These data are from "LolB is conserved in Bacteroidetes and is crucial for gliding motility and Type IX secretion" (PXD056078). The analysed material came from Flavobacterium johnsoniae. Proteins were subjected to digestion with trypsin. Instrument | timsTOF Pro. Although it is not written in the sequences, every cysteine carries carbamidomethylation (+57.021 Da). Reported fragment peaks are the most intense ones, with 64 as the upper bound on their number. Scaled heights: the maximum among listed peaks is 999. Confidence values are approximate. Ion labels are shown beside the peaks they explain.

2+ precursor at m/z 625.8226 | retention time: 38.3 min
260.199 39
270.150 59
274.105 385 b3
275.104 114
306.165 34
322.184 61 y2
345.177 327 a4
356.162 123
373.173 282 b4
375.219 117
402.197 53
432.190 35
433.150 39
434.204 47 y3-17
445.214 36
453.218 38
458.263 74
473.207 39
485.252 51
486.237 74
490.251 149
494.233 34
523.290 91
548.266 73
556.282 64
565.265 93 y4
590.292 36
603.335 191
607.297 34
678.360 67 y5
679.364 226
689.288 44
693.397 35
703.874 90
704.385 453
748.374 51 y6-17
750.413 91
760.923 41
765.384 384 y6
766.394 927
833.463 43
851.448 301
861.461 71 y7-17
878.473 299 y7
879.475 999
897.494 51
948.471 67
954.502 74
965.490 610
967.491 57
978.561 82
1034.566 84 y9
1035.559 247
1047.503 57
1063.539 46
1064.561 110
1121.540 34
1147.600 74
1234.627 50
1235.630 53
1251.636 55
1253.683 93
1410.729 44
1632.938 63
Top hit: SEGVISLNEFR
ID confidence: confident
Share of listed intensity explained: 24% | Cleavages seen: 7 of 10 | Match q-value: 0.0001 | Residues whose order the peaks leave open: S1-E2, N8-E9, F10-R11